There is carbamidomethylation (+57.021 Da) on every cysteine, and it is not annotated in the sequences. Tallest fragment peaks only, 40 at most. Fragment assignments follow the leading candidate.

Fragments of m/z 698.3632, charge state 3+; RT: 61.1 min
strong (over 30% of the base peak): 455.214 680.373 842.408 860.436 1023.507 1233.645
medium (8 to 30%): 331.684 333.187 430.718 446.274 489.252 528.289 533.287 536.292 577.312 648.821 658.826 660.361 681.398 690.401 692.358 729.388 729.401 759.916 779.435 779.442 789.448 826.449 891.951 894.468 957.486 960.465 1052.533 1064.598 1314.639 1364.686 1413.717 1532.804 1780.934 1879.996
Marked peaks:
  1233.645 y11
  680.373 y6
  860.436 b7
  455.214 int(PIED)
  1023.507 y9
  894.468 y8
  957.486 b8
  1364.686 y12
  1314.639 b11
  1413.717 b12
  692.358 parent-H2O+++
  430.718 b7++
  446.274 y4
  333.187 y3
  729.388 b6
  779.442 y7
  648.821 b11-H2O++
  489.252 int(PFLM)
  331.684 y6-H2O++
Best hit: QDKPFLMPIEDVFSITGR, probability 0.99
Modifications: none
Formula: C95H149N23O28S
Precursor mass error: +0.7 ppm
Share of listed intensity explained: 66%
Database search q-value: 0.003
Precursor neutral mass: 2092.068 Da
Cleavage: one end was not made by the enzyme

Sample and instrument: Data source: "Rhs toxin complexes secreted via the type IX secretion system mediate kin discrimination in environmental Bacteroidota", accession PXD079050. Material from Chryseobacterium nematophagum was analysed. The study asks how Rhs toxin complexes (RtnA, RtnB, RtnC) of Chryseobacterium nematophagum are secreted and whether secretion depends on the type IX secretion system. Culture supernatant proteins (secretomes) from wild type and a T9SS mutant were compared by label-free proteomics, three replicates each. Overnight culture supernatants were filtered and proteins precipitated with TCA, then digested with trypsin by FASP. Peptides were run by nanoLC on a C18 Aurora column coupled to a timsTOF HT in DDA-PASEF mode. Recorded for this sample: material: culture supernatant (secreted proteins); genotype: wild type; time: overnight culture; extract: TCA precipitation. Digested with trypsin. Tandem mass spectra were obtained on timsTOF HT.